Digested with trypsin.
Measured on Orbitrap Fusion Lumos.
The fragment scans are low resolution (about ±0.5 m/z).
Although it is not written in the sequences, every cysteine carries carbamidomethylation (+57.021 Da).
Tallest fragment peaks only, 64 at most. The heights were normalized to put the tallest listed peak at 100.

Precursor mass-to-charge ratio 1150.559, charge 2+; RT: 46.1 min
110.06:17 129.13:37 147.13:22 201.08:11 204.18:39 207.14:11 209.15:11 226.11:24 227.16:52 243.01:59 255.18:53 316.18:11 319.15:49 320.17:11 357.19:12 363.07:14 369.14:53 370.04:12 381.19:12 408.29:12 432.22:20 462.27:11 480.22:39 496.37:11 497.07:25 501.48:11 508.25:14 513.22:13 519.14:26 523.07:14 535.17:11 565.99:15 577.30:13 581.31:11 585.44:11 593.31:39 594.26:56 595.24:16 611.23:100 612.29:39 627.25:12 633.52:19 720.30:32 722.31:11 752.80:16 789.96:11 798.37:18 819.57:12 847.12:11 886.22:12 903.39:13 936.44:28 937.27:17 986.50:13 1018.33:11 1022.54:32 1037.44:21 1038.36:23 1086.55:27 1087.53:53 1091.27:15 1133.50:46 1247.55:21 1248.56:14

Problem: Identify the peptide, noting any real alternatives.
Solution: [+26.0157]-VENKNPGNSSPITSESNSIDGK (prob. 85%); or anything else (prob. 15%)

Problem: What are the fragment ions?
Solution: y1 +K (147.13) | y2 +G (204.18) | y3 +D (319.15) | y4 +I (432.22) | y5 +S (519.14) | y7 +SN (720.30) | y9 +SE (936.44) | y10 +T (1037.44) | y12 +PI (1247.55) | b2 +[+26.0157]-VE (255.18) | b3 +N (369.14) | b5 +KN (611.23) | y1-H2O (129.13) | b4-NH3 (480.22) | b5-H2O (593.31) | b5-NH3 (594.26) | a2 (227.16) | b11-NH3 or y11-NH3 (1133.50) | b3+i (370.04) | b5-NH3+i (595.24) | b5+i (612.29) | y9+i (937.27) | y12+i (1248.56)

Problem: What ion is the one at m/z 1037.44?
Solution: m/z: 1037.44 | Ion: y10 | Description: the last 10 residues (TSESNSIDGK), charge 1+